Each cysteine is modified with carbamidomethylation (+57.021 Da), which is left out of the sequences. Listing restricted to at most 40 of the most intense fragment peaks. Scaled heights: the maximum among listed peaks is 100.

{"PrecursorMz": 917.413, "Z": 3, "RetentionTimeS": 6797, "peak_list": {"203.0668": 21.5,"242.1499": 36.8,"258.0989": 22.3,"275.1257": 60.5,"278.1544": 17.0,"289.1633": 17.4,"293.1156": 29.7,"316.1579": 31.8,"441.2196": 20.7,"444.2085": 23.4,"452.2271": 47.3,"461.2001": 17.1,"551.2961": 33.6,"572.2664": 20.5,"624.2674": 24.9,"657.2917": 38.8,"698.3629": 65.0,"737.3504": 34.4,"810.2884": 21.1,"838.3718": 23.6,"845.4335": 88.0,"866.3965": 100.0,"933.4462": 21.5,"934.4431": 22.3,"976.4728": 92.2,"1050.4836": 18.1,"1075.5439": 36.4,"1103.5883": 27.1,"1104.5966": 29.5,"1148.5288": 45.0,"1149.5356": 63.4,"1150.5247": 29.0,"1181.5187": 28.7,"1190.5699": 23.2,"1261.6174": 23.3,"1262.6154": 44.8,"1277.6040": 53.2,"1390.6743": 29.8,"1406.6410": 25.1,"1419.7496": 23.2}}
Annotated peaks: y2 at 289.1633, y3 at 452.2271, y4 at 551.2961, y5 at 698.3629, y6 at 845.4335, y7 at 976.4728, y8 at 1075.5439, y9 at 1190.5699, y10 at 1277.6040, y11 at 1406.6410, b2 at 275.1257, b3 at 461.2001, b4 at 624.2674, b5 at 737.3504, b6 at 866.3965, b8 at 1050.4836, b9 at 1181.5187, internal SD at 203.0668, internal YE at 293.1156
Best candidate: HHWYLEPSMYESDVMFFVYNR
Confidence: almost certain, 99%
Chemical formula: C129H172N30O34S2 | Cleavages seen: 17 of 20 | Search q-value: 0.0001 | Measured neutral mass: 2749.217 Da | Stretches of unproven order: P7-S8, N20-R21

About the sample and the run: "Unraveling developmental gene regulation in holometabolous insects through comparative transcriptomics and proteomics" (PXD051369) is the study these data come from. Sample: Bombyx mori. Cryo-milled whole animals lysed in LDS/DTT, short NuPAGE gel run, in-gel trypsin digestion, C18 StageTips; 50 cm C18 nanoLC, Orbitrap Exploris 480, positive mode, top-20 DDA; MaxQuant LFQ. Experimental condition: material: whole animal; time: egg, freshly laid (white); stage: egg. The proteins underwent trypsin digestion. These are HCD spectra acquired on Orbitrap Exploris 480.